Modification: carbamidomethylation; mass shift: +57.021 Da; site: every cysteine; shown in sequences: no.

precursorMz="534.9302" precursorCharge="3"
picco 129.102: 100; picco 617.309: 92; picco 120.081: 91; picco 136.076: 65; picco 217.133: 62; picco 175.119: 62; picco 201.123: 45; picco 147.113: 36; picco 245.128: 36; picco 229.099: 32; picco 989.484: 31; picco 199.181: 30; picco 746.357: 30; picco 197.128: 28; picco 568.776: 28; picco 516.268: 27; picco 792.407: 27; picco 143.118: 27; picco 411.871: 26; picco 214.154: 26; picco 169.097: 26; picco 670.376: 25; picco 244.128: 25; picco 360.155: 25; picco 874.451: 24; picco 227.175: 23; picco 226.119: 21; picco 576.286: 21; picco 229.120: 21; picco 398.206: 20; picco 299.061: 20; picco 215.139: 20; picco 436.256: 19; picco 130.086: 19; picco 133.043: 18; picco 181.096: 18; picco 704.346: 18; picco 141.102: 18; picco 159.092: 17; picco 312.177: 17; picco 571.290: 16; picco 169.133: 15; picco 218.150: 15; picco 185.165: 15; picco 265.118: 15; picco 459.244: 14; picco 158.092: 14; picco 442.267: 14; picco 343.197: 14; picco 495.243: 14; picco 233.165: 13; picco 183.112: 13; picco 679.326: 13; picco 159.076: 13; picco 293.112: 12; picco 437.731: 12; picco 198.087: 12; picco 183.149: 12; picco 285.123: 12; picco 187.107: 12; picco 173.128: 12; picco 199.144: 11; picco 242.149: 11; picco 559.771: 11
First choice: unassigned
Observed mass: 1601.769 Da

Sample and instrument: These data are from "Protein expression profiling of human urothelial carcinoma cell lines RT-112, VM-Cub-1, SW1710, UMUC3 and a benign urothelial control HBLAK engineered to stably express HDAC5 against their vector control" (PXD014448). The analysed material came from Homo sapiens. Conditions of this sample: strain: UM-UC-3; material: cultured cells; genotype: HDAC5 overexpression (lentiviral); health: urothelial carcinoma; medium: DMEM GlutaMAX with 10% fetal calf serum. The digesting enzyme was trypsin. Note that the data were acquired on Q Exactive with HCD fragmentation.